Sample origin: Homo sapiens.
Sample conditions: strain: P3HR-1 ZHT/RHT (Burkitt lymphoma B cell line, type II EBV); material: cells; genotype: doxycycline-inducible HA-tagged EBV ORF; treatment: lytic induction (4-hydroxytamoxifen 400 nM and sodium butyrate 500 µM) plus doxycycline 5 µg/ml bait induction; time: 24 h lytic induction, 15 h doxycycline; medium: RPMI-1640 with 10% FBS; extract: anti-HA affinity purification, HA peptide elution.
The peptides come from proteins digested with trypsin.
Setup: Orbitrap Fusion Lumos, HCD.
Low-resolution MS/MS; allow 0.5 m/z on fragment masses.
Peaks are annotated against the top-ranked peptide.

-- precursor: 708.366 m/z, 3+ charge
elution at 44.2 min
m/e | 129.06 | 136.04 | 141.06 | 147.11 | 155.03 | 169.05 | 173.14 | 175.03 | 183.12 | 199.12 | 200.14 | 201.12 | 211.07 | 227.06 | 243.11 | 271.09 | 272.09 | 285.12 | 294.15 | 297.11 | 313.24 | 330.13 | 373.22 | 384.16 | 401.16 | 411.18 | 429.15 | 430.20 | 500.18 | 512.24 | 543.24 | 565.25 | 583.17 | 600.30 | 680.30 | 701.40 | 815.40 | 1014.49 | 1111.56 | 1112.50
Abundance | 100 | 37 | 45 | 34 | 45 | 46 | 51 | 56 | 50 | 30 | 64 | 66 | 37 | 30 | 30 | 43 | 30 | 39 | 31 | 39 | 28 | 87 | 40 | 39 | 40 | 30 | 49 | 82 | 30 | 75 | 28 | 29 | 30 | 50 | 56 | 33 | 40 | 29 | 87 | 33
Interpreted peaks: {"173.14": "a2+", "175.03": "y1+", "201.12": "b2+", "297.11": "y5++", "401.16": "b4+", "500.18": "b10++", "543.24": "b11++", "600.30": "b12++", "680.30": "y6+"}
Suggested sequence: ISSLMLPNAASISSASPFSSR [90%]
PTMs: none | Molecular formula: C91H151N25O31S | Intensity explained: 23% | Bond coverage: 8 of 20 | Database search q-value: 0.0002 | From protein: ETS domain-containing protein Elk-3 (ELK3, P41970) | Residues: 222-242 | Measured neutral mass: 2122.076 Da | Order not shown by the fragments: I1-S2, S3-L4, M5-A10, S13-A15, P17-S20